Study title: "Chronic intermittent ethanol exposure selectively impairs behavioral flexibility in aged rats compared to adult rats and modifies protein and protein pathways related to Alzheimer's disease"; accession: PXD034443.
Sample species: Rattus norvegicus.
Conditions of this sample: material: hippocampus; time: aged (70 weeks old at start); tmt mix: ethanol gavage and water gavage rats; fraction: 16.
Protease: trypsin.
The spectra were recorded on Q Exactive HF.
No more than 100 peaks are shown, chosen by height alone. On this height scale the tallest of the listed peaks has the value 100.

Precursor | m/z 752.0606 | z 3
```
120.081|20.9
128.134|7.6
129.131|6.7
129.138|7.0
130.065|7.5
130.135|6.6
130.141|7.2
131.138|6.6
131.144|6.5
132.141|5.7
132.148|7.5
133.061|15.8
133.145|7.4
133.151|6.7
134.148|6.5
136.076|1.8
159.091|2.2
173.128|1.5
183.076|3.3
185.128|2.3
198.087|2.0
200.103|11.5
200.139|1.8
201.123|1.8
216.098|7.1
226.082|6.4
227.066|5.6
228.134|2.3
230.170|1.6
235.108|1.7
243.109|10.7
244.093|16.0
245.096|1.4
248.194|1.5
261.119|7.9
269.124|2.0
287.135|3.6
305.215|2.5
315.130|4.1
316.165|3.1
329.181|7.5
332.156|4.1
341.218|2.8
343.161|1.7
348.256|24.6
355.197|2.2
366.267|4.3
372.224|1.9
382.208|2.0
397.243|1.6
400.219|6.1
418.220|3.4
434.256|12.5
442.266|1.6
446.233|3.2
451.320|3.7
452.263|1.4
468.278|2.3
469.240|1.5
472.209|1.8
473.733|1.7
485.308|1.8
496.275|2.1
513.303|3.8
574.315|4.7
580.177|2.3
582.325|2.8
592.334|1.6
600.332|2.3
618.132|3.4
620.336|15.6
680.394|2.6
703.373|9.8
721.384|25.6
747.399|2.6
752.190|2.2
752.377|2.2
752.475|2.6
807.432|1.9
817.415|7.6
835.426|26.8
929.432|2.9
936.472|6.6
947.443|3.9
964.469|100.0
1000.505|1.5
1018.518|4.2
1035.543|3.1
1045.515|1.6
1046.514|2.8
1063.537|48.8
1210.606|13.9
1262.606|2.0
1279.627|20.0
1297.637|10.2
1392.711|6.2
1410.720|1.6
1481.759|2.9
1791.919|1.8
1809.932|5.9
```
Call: [TMTpro]-EWTNEVFSLATNLLAQN (prob. 99%)
Chemical formula: C95[13C]7H157N23[15N]2O32 | Calculated monoisotopic mass: 2253.1602 Da | Precursor error: -0.1 ppm | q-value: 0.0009 | Protein match: 1-phosphatidylinositol 4,5-bisphosphate phosphodiesterase beta-1 (Plcb1, P10687) | Taxon: Rattus norvegicus | Neutral mass: 2253.160 Da | Residues whose order the peaks leave open: T11-L13, Q16-N17
Peak annotations:
* 120.08 = immonium F
* 128.13 = tag reporter
* 129.13 = tag reporter
* 129.14 = tag reporter
* 130.14 = tag reporter
* 130.14 = tag reporter
* 131.14 = tag reporter
* 131.14 = tag reporter
* 132.14 = tag reporter
* 132.15 = tag reporter
* 133.15 = tag reporter
* 133.15 = tag reporter
* 134.15 = tag reporter
* 159.09 = immonium W
* 173.13 = SL-CO internal
* 185.13 = LA internal
* 198.09 = TN-H2O internal
* 200.10 = AQ internal
* 200.14 = NL-CO internal
* 201.12 = SL internal
* 216.10 = TN internal
* 228.13 = NL internal
* 235.11 = FS internal
* 243.11 = y2-H2O
* 244.09 = y2-NH3
* 245.10 = y2-NH3 isotope
* 261.12 = y2
* 269.12 = ATN-H2O internal
* 287.14 = ATN internal
* 305.22 = whole tag
* 315.13 = y3-NH3
* 329.18 = TNL internal
* 332.16 = y3
* 341.22 = NLL internal
* 343.16 = NEV internal
* 400.22 = LATN internal
* 434.26 = b1
* 442.27 = TNLL internal
* 620.34 = b2
* 703.37 = b3-H2O
* 721.38 = b3
* 807.43 = a4
* 817.42 = b4-H2O
* 835.43 = b4
* 936.47 = a5
* 947.44 = b5-NH3
* 964.47 = b5
* 1035.54 = a6
* 1046.51 = b6-NH3
* 1063.54 = b6
* 1210.61 = b7
* 1279.63 = b8-H2O
* 1297.64 = b8
* 1392.71 = b9-H2O
* 1410.72 = b9
* 1481.76 = b10
* 1791.92 = b13-H2O
* 1809.93 = b13